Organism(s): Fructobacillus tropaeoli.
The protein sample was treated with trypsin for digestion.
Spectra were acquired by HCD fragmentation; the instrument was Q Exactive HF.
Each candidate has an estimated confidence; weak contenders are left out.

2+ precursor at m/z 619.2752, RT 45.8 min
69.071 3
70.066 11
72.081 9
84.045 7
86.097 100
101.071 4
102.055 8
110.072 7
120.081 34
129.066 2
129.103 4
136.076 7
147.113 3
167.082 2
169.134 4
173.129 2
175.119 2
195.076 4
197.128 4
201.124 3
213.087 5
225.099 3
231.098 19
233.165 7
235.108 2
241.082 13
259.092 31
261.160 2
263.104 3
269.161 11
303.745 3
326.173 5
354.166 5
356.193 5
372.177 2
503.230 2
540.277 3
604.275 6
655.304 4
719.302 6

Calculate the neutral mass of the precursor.
Mass (neutral) 1236.536 Da, computed as (m/z − 1.00728) × 2.

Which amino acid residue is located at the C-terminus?
L/I = leucine or isoleucine.

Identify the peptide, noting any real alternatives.
* EEIFDTM[+15.9949]SHI	secure, 99%

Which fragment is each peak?
86.10 [L/I immonium], 120.08 [F immonium], 259.09 [b2], 231.10 [a2], 241.08 [b2-H2O], 269.16 [y2], 102.06 [a1], 84.05 [E-H2O immonium], 110.07 [H immonium], 233.17 [internal IF-CO], 604.28 [y5], 719.30 [y6], 356.19 [y3], 354.17 [b3-H2O], 655.30 [y6-CH4SO], 225.10 [internal SH], 263.10 [internal FD], 540.28 [y5-CH4SO], 235.11 [internal FD-CO], 372.18 [b3], 503.23 [y4], 261.16 [internal IF]